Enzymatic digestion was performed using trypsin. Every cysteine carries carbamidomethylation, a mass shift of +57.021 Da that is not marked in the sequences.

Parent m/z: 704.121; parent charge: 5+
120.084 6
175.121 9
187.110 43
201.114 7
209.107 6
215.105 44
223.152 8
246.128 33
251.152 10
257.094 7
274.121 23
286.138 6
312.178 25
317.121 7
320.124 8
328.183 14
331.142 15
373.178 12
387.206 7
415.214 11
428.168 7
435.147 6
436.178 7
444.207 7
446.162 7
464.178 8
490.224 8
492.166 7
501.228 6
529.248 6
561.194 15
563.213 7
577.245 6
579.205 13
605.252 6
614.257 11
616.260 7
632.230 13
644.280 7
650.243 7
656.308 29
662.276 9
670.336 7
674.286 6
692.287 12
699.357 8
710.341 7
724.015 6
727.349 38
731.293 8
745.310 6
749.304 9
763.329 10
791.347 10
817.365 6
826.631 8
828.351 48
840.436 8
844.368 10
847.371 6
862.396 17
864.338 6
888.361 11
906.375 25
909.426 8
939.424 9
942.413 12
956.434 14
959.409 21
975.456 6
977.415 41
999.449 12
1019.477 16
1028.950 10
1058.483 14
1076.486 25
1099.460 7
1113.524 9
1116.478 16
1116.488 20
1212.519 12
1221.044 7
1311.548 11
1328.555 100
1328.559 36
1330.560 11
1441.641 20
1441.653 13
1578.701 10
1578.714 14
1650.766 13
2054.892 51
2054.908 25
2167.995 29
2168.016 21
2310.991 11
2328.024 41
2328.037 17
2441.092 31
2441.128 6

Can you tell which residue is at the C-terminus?
R, that is, arginine.

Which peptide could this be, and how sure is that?
1) DVLSGDGFDAVICLGNSFAHLPDCKGDQSEHR (prob. 0.99)

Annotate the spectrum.
175.12 -> y1, 187.11 -> a2, 215.11 -> b2, 223.15 -> internal HL-CO, 246.13 -> internal IC-CO, 251.15 -> internal HL, 274.12 -> internal IC, 286.14 -> internal DAV, 312.18 -> y2, 320.12 -> internal DGF, 328.18 -> b3, 331.14 -> internal CLG, 387.21 -> internal ICL, 415.21 -> b4, 435.15 -> internal DGFD, 616.26 -> y10 2+, 644.28 -> b7, 656.31 -> y5, 791.35 -> b8, 828.35 -> y7, 847.37 -> y22 3+, 888.36 -> b9-H2O, 906.38 -> b9, 909.43 -> y24 3+, 939.42 -> y8-NH3, 942.41 -> y16 2+, 956.43 -> y8, 959.41 -> b10-H2O, 977.42 -> b10, 999.45 -> y17 2+, 1019.48 -> y18-NH3 2+, 1058.48 -> b11-H2O, 1076.49 -> b11, 1099.46 -> y9-NH3, 1116.49 -> y9, 1212.52 -> y21-NH3 2+, 1221.04 -> y21 2+, 1311.55 -> y11-NH3, 1328.56 -> y11, 1441.65 -> y12, 1578.71 -> y13, 2054.91 -> y18, 2168.00 -> y19, 2310.99 -> y20-NH3, 2328.02 -> y20, 2441.09 -> y21

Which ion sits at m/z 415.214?
The annotation at m/z 415.214 is b4, which stands for the first 4 residues (DVLS), charge 1+.

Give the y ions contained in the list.
y1, y2, y5, y7, y8, y9, y10, y11, y12, y13, y16, y17, y18, y19, y20, y21, y22 and y24.